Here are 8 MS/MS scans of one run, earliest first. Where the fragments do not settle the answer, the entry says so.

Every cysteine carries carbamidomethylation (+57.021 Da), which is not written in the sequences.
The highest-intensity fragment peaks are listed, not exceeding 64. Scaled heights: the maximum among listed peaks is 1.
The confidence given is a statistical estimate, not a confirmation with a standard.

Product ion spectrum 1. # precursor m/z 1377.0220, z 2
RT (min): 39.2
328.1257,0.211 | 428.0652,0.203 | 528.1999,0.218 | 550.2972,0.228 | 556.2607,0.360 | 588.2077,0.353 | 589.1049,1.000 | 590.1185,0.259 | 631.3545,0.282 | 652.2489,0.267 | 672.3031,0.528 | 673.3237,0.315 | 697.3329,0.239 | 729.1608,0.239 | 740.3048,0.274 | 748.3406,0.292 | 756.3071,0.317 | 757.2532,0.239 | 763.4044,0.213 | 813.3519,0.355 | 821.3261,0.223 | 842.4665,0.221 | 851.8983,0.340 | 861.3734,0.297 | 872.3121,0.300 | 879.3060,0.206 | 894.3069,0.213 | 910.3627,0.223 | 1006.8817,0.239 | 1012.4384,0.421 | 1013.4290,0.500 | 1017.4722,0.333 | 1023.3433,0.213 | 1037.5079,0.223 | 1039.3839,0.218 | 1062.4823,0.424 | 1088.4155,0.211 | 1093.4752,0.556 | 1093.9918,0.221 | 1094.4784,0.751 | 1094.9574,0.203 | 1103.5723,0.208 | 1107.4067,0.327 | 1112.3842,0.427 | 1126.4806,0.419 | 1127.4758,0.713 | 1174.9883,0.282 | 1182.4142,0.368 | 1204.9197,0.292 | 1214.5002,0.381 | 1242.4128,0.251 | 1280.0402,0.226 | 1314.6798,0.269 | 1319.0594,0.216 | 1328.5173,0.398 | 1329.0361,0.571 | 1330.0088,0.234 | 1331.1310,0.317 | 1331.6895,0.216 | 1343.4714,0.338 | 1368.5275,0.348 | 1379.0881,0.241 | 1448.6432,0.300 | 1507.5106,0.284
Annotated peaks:
550.2972	y(4)
697.3329	y(5)
1012.4384	y(8)
1126.4806	y(10)
1242.4128	b(11)
1062.4823	y(10)-CH4SO
Likeliest peptide: VQEAQDSDSDS(+79.97)EGGAAGGEADM(+15.99)DFLR
P(correct): 30%
Other candidates: VQEAQDSDS(+79.97)DSEGGAAGGEADM(+15.99)DFLR [15%]; VQEAQDS(+79.97)DSDSEGGAAGGEADM(+15.99)DFLR [15%]
Same sequence; the site is what is uncertain.

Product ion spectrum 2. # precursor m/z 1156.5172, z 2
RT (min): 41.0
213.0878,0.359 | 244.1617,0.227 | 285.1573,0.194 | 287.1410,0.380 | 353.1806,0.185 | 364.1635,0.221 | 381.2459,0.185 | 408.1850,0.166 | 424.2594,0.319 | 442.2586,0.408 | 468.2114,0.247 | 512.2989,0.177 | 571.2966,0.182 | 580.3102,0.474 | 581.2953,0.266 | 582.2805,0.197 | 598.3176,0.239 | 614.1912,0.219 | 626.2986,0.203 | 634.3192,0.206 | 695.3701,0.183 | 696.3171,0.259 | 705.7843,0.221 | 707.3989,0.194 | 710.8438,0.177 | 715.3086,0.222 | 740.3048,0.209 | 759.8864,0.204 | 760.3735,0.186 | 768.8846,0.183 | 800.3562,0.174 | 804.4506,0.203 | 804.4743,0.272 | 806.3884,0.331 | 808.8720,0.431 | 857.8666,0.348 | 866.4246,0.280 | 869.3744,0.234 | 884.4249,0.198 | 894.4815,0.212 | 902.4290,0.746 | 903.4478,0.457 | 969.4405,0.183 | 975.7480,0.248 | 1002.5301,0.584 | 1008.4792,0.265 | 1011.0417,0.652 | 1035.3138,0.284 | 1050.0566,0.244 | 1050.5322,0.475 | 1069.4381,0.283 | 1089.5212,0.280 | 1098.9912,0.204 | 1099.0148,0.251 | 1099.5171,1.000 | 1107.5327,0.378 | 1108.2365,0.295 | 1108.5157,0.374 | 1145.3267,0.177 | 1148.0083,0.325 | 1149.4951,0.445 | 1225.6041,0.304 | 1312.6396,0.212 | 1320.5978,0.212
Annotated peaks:
244.1617	y(2)
442.2586	y(4)
902.4290	y(8)
1069.4381	y(9)
857.8666	y(15)^2
598.3176	b(6)
695.3701	b(7)
894.4815	b(9)
424.2594	y(4)-H2O
707.3989	y(7)-H3PO4
804.4506	y(8)-H3PO4
884.4249	y(8)-H2O
1320.5978	y(12)-H3PO4
696.3171	y(13)-H3PO4^2
808.8720	y(15)-H3PO4^2
353.1806	b(4)-NH3
468.2114	b(5)-NH3
580.3102	b(6)-H2O
581.2953	b(6)-NH3
806.3884	b(8)-NH3
1225.6041	b(12)-H2O
1312.6396	b(13)-H3PO4
1107.5327	parent-H3PO4^2
1148.0083	parent-NH3^2
614.1912	internal-PHDS(+79.97)P
Likeliest peptide: QALGDIPQAPHDS(+79.97)PPVS(+79.97)PTPK
P(correct): 90%
Chemical formula: C95H152N26O37P2; Mass error: -3.8 ppm; Explained intensity: 40%; Source protein: Rho guanine nucleotide exchange factor 25 (ARHGEF25, Q86VW2)

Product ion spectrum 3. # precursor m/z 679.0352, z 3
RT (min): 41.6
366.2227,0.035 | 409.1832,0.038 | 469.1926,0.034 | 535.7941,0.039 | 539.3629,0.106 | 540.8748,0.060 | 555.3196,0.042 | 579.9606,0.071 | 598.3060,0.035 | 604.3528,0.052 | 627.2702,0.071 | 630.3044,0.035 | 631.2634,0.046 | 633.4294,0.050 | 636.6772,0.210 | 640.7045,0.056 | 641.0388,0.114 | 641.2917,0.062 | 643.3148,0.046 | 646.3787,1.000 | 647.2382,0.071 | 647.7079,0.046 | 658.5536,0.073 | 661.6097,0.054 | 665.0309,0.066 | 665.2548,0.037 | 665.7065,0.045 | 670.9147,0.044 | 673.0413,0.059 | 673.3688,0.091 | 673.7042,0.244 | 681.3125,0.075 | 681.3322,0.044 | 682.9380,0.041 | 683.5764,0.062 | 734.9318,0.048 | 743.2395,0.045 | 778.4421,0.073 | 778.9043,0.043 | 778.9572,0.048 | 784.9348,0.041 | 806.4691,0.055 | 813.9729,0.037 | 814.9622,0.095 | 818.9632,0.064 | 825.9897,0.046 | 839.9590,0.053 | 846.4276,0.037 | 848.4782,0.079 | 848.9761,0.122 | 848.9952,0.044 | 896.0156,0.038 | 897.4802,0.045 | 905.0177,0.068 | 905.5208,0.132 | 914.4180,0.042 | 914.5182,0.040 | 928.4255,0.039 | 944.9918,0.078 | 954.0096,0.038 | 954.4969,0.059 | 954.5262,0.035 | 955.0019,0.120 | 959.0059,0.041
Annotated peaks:
539.3629	y(9)^2
734.9318	y(12)^2
778.4421	y(13)^2
813.9729	y(14)^2
897.4802	y(15)^2
954.0096	y(16)^2
409.1832	b(3)
944.9918	b(16)^2
848.4782	y(15)-H3PO4^2
905.0177	y(16)-H3PO4^2
896.0156	b(16)-H3PO4^2
646.3787	parent-H3PO4^3
673.0413	parent-H2O^3
673.3688	parent-NH3^3
848.9761	y(15)-H3PO4^2 isotope
905.5208	y(16)-H3PO4^2 isotope
Likeliest peptide: KIS(+79.97)ASEFDRPLRPIVVK
P(correct): 85%
Chemical formula: C89H152N25O27P; Mass error: -9.3 ppm; Explained intensity: 41%; Source protein: cGMP-specific 3',5'-cyclic phosphodiesterase (PDE5A, O76074)

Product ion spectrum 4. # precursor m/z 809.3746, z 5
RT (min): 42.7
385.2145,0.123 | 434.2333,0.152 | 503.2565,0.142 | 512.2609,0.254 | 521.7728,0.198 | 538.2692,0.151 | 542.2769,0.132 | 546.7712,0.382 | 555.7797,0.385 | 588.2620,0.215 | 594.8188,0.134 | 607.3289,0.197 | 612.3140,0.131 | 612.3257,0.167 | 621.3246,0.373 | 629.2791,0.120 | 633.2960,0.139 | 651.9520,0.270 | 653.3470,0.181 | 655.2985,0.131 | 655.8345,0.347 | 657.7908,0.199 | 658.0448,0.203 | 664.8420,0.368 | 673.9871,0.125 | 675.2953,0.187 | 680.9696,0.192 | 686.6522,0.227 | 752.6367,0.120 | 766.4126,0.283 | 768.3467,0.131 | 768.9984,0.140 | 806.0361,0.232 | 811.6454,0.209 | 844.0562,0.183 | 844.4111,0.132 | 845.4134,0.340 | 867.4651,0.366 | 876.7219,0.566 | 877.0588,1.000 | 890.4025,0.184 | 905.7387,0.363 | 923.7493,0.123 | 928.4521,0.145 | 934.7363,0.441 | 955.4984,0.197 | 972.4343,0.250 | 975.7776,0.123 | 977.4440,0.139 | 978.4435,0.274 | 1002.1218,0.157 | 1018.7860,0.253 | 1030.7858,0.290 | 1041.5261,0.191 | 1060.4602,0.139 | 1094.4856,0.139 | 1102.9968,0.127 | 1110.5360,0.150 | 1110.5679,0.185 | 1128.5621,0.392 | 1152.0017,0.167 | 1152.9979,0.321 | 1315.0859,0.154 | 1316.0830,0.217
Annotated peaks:
845.4134	y(14)^2
977.4440	y(16)^2
651.9520	y(16)^3
680.9696	y(17)^3
1152.0017	y(19)^2
768.3467	y(19)^3
806.0361	y(20)^3
876.7219	y(22)^3
905.7387	y(23)^3
934.7363	y(24)^3
972.4343	y(25)^3
653.3470	b(6)
766.4126	b(7)
867.4651	b(8)
434.2333	b(8)^2
1041.5261	b(10)
1128.5621	b(11)
621.3246	b(12)^2
664.8420	b(13)^2
928.4521	y(16)-H3PO4^2
1102.9968	y(19)-H3PO4^2
512.2609	b(10)-H2O^2
1110.5679	b(11)-H2O
555.7797	b(11)-H2O^2
612.3257	b(12)-H2O^2
655.8345	b(13)-H2O^2
588.2620	internal-PDIFD
675.2953	internal-PDIFDS
877.0588	y(22)^3 isotope
Likeliest peptide: RPPSQSLTSSSLSSPDIFDSPS(+79.97)PEEDKEEHISLAHR
P(correct): 55%
Other candidates: RPPSQSLTSSSLSSPDIFDSPSPEEDKEEHIS(+79.97)LAHR [20%]; RPPSQSLTSSSLSSPDIFDS(+79.97)PSPEEDKEEHISLAHR [10%]
Same sequence; the site is what is uncertain.
Source protein: SH3 domain-containing kinase-binding protein 1 (SH3KBP1, Q96B97)

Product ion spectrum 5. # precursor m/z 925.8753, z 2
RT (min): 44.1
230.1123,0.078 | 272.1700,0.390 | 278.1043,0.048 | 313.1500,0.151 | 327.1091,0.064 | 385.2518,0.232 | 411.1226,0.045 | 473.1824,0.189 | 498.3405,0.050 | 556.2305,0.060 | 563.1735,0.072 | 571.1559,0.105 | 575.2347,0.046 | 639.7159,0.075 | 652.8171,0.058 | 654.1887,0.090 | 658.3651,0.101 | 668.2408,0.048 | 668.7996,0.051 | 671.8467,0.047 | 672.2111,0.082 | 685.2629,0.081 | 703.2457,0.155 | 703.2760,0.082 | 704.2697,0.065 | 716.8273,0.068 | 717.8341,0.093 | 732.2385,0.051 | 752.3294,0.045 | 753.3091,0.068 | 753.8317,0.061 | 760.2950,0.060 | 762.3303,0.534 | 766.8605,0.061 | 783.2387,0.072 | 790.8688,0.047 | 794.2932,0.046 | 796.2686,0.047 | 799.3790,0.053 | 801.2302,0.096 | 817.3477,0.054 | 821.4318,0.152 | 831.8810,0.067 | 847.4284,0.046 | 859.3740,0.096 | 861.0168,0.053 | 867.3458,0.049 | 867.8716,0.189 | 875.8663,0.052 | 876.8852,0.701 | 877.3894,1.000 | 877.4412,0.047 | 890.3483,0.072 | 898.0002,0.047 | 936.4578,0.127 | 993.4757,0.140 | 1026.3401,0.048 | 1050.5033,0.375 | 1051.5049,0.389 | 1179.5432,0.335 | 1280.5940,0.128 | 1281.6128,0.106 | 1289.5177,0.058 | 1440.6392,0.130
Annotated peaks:
272.1700	y(2)
385.2518	y(3)
498.3405	y(4)
658.3651	y(5)
821.4318	y(6)
936.4578	y(7)
993.4757	y(8)
1050.5033	y(9)
1179.5432	y(10)
1280.5940	y(11)
1440.6392	y(12)
230.1123	b(2)
411.1226	b(3)
571.1559	b(4)
672.2111	b(5)
762.3303	y(13)-H3PO4^2
313.1500	b(3)-H3PO4
473.1824	b(4)-H3PO4
654.1887	b(5)-H2O
703.2760	b(6)-H3PO4
783.2387	b(6)-H2O
760.2950	b(7)-H3PO4
876.8852	parent-H3PO4^2
877.3894	parent-H3PO4^2 isotope
1051.5049	y(9) isotope
Likeliest peptide: TQT(+79.97)CTEGGDYCLIPR
P(correct): 90%
Other candidates: T(+79.97)QTCTEGGDYCLIPR [5%]
Same sequence; the site is what is uncertain.
Chemical formula: C72H116N21O30PS2; Mass error: -0.8 ppm; Explained intensity: 69%; Source protein: Rho GTPase-activating protein 30 (ARHGAP30, Q7Z6I6)

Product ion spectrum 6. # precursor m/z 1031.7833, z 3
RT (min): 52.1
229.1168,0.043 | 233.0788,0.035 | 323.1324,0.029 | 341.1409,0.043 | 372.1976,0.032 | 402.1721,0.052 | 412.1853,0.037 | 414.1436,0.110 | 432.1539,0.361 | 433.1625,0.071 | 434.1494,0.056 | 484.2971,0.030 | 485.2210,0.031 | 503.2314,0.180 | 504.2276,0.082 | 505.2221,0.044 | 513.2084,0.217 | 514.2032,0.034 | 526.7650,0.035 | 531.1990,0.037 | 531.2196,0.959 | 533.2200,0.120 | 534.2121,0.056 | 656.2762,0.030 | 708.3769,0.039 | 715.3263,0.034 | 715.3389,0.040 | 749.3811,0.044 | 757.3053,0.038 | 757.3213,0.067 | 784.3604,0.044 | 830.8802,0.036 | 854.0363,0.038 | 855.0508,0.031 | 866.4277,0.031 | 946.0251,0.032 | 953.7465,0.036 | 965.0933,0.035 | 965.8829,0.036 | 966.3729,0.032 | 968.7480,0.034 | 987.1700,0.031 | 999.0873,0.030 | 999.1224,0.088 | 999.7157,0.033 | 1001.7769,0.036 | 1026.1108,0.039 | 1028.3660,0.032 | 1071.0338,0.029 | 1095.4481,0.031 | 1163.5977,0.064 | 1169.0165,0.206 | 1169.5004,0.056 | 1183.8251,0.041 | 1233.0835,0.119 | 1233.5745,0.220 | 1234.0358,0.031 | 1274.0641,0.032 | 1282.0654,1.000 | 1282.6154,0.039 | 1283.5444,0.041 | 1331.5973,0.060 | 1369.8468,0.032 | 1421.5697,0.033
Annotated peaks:
866.4277	y(7)
1163.5977	y(10)
1169.0165	y(20)^2
1282.0654	y(22)^2
1331.5973	y(23)^2
965.0933	y(25)^3
432.1539	b(4)
531.2196	b(5)
757.3213	b(7)
965.8829	b(17)^2
1233.0835	y(22)-H3PO4^2
1282.6154	y(23)-H3PO4^2
414.1436	b(4)-H2O
513.2084	b(5)-H2O
999.1224	parent-H3PO4^3
1026.1108	parent-NH3^3
1233.5745	y(22)-H3PO4^2 isotope
Likeliest peptide: EACAVPEPQES(+79.97)GSEEHLPLSQFTTVDR
P(correct): 30%
Other candidates: EACAVPEPQESGS(+79.97)EEHLPLSQFTTVDR [25%]
Same sequence; the site is what is uncertain.

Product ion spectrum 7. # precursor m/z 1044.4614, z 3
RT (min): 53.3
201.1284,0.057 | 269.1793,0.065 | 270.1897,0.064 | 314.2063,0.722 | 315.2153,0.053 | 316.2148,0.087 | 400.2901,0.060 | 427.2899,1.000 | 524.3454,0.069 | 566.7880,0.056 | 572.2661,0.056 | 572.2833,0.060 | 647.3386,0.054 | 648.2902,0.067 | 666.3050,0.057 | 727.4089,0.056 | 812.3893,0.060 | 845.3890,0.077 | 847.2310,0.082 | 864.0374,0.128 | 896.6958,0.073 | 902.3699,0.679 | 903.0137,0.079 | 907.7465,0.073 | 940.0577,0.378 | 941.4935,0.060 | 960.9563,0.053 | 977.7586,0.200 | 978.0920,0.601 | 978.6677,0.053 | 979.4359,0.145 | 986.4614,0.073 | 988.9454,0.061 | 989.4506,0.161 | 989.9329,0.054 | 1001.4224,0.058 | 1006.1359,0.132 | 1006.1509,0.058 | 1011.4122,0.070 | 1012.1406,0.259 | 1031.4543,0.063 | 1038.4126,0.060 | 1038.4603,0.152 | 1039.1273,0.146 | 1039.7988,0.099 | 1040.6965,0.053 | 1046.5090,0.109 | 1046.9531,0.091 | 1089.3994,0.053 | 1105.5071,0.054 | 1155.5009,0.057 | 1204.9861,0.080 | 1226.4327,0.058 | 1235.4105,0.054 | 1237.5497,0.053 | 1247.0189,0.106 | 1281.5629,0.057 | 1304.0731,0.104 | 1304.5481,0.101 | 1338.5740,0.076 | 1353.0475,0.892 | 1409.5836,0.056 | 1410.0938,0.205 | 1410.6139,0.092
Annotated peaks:
572.2833	y(5)
1105.5071	y(10)
666.3050	y(12)^2
845.3890	y(15)^2
988.9454	y(18)^2
1247.0189	y(22)^2
1304.5481	y(23)^2
1353.0475	y(24)^2
1409.5836	y(25)^2
940.0577	y(25)^3
977.7586	y(26)^3
314.2063	b(3)
427.2899	b(4)
524.3454	b(5)
1155.5009	b(10)
1304.0731	y(24)-H3PO4^2
1038.4603	parent-H2O^3
978.0920	y(26)^3 isotope
Likeliest peptide: SLILPDS(+79.97)SFDGTESDRPEGAEYINPGER
P(correct): 45%
Other candidates: SLILPDSS(+79.97)FDGTESDRPEGAEYINPGER [40%]
Same sequence; the site is what is uncertain.
Source protein: Lysosomal-trafficking regulator (LYST, Q99698)

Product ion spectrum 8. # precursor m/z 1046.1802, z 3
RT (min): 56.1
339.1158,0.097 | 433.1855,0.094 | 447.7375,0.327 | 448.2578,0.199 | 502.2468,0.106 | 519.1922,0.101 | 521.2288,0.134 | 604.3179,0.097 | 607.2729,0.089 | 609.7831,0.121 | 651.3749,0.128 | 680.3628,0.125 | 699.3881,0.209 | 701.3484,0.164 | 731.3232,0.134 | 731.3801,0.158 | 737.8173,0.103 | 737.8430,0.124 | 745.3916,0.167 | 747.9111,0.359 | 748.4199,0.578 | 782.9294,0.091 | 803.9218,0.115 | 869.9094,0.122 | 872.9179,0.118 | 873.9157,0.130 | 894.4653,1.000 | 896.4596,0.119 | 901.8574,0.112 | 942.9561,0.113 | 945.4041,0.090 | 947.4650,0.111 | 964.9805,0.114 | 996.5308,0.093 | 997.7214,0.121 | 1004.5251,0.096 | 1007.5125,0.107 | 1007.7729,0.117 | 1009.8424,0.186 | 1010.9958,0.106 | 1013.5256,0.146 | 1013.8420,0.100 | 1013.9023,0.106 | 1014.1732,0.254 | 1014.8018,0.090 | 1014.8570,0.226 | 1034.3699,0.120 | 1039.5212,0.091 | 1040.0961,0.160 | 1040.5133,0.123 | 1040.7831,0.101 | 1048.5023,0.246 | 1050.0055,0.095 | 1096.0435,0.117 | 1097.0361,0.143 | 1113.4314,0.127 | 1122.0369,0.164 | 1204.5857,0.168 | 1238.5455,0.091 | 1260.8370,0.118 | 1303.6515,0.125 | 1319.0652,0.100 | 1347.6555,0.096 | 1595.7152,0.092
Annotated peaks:
894.4653	y(8)
447.7375	y(8)^2
699.3881	y(13)^2
747.9111	y(14)^2
1096.0435	y(20)^2
521.2288	b(6)
731.3801	b(8)
996.5308	y(19)-H3PO4^2
1013.5256	parent-H3PO4^3
1040.5133	parent-NH3^3
607.2729	internal-PPAPED
Likeliest peptide: ASGSFAPISQTPPSFS(+79.97)PPPPLVPPAPEDLR
P(correct): 35%
Other candidates: ASGSFAPISQTPPS(+79.97)FSPPPPLVPPAPEDLR [15%]; ASGSFAPISQT(+79.97)PPSFSPPPPLVPPAPEDLR [10%]
Same sequence; the site is what is uncertain.

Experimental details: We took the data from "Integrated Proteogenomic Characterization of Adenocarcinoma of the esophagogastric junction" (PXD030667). The sample under study is from Homo sapiens. Cleavage enzyme: trypsin. MS used: autoflex.